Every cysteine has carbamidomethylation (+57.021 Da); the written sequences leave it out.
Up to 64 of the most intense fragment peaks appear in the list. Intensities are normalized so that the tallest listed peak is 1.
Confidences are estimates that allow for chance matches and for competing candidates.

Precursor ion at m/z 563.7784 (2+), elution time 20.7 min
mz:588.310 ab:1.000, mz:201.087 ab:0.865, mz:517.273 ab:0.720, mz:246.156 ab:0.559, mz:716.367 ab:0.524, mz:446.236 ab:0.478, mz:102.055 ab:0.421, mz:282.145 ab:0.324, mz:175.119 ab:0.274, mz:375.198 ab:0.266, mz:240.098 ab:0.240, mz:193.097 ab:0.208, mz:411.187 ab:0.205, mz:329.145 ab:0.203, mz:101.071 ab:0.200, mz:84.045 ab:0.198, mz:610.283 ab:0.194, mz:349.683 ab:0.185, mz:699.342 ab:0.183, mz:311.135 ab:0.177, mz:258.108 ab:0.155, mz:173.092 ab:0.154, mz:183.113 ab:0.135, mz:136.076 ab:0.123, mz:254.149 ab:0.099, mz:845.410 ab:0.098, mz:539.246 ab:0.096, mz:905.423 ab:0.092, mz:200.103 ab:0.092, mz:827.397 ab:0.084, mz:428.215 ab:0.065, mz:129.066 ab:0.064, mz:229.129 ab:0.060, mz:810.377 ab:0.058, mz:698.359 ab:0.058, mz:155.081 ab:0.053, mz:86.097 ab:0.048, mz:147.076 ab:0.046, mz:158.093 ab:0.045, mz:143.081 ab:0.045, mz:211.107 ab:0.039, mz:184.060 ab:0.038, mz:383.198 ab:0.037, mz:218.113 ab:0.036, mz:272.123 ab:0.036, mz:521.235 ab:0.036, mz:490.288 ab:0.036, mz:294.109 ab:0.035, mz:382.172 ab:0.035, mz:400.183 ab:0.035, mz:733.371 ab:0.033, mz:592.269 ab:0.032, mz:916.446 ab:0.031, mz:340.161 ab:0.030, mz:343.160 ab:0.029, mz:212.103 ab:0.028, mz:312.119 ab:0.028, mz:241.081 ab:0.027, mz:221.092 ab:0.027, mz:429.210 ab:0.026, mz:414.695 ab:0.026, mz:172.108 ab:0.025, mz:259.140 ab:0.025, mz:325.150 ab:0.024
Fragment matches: 175.119 y1 +R; 246.156 y2 +A; 375.198 y3 +E; 446.236 y4 +A; 517.273 y5 +A; 259.140 y5++; 588.310 y6 +A; 716.367 y7 +Q; 845.410 y8 +E; 916.446 y9 +A; 211.107 b2 +(pyro)-QV; 282.145 b3 +A; 411.187 b4 +E; 539.246 b5 +Q; 610.283 b6 +A; 158.093 y1-NH3; 229.129 y2-NH3; 429.210 y4-NH3; 698.359 y7-H2O; 699.342 y7-NH3; 349.683 y7-H2O++; 827.397 y8-H2O; 414.695 y8-NH3++; 193.097 b2-H2O; 521.235 b5-H2O; 592.269 b6-H2O; 84.045 a1; 183.113 a2; 254.149 a3; 143.081 int. AA; 172.108 int. QA-CO; 173.092 int. AE-CO; 200.103 int. QA; 201.087 int. AE; 240.098 int. EQ-H2O; 258.108 int. EQ; 272.123 int. AAE; 311.135 int. AEQ-H2O; 329.145 int. AEQ; 343.160 int. AAAE; 400.183 int. AEQA; 428.215 int. VAEQ; 101.071 imm Q; 102.055 imm E
Proposed peptide: (pyro)-QVAEQAAAEAR
Probability correct: 99%
Runners-up: none close
Modified residues: cyclisation to pyroglutamate on the N-terminus
Chemical formula: C46H75N15O18
Calculated monoisotopic mass: 1125.5415 Da
Precursor mass error: +0.7 ppm
Matched intensity: 91%
Backbone bonds with an ion: 9 of 10
Source protein: Translation initiation factor IF-2 (infB, Q9AC25)

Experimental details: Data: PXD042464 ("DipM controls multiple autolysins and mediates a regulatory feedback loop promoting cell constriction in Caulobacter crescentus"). Origin (species): Caulobacter vibrioides. Recorded for this sample: strain: NA1000 derivative; material: cells; extract: anti-FLAG co-immunoprecipitation after formaldehyde crosslinking. Proteins were cut into peptides with trypsin. The fragmentation method was HCD, and the measurements were made on Q Exactive Plus.